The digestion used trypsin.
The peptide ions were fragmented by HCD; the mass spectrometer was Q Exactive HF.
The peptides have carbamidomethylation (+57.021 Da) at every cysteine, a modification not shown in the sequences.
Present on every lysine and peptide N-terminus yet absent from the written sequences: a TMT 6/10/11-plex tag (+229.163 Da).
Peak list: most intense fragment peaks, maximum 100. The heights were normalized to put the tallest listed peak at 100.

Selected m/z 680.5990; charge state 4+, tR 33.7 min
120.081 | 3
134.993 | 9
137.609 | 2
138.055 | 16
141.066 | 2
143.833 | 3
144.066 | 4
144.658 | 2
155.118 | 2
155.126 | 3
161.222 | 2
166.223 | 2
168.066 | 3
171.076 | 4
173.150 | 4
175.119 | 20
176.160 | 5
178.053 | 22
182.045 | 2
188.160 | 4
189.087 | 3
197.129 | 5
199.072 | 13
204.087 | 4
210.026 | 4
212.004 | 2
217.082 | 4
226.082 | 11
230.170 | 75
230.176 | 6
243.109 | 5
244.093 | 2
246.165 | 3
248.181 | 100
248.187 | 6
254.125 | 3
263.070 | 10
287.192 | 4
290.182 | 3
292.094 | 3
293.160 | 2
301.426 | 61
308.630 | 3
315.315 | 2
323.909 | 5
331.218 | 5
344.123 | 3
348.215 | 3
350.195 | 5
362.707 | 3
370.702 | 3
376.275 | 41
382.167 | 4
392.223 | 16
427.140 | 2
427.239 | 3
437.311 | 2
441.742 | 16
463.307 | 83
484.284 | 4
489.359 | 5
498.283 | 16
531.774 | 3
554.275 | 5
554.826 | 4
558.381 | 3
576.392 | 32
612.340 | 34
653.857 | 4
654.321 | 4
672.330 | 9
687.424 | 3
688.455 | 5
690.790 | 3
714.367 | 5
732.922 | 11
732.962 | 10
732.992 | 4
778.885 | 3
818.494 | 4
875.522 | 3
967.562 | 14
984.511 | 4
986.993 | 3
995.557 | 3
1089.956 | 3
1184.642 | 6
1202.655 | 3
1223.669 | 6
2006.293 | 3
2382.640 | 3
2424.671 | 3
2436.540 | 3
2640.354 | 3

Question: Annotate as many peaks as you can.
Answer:
  230.170 tag ion
  362.707 b4^2
  376.275 y1
  441.742 b6^2
  463.307 y2
  498.283 b7^2
  554.826 b8^2
  558.381 y3-H2O
  576.392 y3
  612.340 b9^2
  687.424 y4-NH3
  714.367 b11^2
  778.885 b12^2
  818.494 y5
  967.562 a7
  995.557 b7
  1223.669 b9

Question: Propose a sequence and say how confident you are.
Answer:
  RSHNASIIDM[+15.9949]GEESENQLSK, secure

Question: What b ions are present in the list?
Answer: b4, b6, b7, b8, b9, b11 and b12.